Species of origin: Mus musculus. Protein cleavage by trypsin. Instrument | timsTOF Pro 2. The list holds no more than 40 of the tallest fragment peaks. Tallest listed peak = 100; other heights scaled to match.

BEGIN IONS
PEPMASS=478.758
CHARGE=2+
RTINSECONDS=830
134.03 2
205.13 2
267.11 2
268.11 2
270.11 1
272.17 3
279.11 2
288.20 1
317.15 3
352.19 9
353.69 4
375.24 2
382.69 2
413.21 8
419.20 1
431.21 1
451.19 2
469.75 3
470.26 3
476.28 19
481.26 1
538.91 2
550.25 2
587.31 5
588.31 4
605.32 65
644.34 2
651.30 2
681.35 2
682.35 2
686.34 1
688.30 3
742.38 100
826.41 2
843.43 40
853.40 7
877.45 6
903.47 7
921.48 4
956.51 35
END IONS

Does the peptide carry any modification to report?
No modifications to list.

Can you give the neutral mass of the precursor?
The value is 955.501 Da, the product of (m/z − 1.00728) and 2.

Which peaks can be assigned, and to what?
288.20 y2 +IR, 476.28 y4 +TS, 605.32 y5 +E, 742.38 y6 +H, 843.43 y7 +T, 352.19 b3 +LTH, 587.31 y5-H2O, 826.41 y7-NH3, 413.21 y7-H2O^2, 651.30 b6-H2O, 469.75 precursor-H2O^2, 956.51 precursor, 267.11 int. HE, 431.21 int. ETSI

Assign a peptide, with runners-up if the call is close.
1. LTHETSIR | secure

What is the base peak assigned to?
m/z 742.38 represents y6, namely the last 6 residues (HETSIR), charge 1+.

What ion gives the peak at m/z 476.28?
m/z 476.28 is identified as y4, representing the last 4 residues (TSIR), charge 1+.

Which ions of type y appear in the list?
y2, y4, y5, y6 and y7.